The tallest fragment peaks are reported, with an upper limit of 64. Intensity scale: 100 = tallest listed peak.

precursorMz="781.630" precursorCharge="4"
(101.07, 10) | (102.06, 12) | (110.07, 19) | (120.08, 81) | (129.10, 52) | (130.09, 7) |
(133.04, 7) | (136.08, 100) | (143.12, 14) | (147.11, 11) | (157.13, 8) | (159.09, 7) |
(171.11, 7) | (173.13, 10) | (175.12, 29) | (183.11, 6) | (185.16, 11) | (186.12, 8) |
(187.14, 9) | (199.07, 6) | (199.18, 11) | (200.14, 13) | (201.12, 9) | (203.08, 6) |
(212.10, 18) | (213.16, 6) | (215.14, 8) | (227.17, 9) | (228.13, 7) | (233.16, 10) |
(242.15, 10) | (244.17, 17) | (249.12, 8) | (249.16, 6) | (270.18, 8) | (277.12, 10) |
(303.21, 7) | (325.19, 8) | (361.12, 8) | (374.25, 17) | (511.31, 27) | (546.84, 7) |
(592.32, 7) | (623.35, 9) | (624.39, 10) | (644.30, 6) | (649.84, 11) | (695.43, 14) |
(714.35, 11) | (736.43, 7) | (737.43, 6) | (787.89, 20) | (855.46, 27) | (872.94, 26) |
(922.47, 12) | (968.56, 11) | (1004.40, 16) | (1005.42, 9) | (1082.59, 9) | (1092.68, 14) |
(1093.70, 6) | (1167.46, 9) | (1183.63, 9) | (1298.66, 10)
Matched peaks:
imm(Q): 101.07
imm(E): 102.06
imm(H): 110.07
imm(F): 120.08
imm(C(cam)): 133.04
imm(Y): 136.08
internal GL-CO: 143.12
internal GL: 171.11
y1: 175.12
internal LV-CO: 185.16
internal AK: 200.14
b2: 203.08
internal LV: 213.16
internal NL: 228.13
internal LQ: 242.15
internal FE-CO: 249.12
internal LVG: 270.18
internal FE: 277.12
y2: 303.21
internal EAC[+57.0215]: 361.12
y3: 374.25
y4: 511.31
y10^2+: 592.32
y5: 624.39
b6: 644.30
y11^2+: 649.84
y6: 695.43
y12^2+: 714.35
y13^2+: 787.89
y7: 855.46
y15^2+: 872.94
y16^2+: 922.47
y8: 968.56
b9: 1004.40
y9: 1082.59
b10: 1167.46
y10: 1183.63
y11: 1298.66
Shortlist: {"MALQEAC[+57.0215]EAYLVGLFEDTNLC[+57.0215]AIHAKR": "firm, 99%"}
Formula: C135H215N37O42S3 | Calculated mass: 3122.4987 Da | Intensity explained: 69% | Species: Homo sapiens | Measured neutral mass: 3122.491 Da | Stretches of unproven order: M1-A2, L3-A6, C7-A9, G13-L14

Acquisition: The sample was prepared from Homo sapiens. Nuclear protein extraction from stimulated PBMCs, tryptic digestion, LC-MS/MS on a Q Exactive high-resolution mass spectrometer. Recorded for this sample: material: peripheral blood mononuclear cells; treatment: inflammatory stimulation; extract: nuclear proteins; method: Q Exactive LC-MS/MS. Fragmentation = HCD.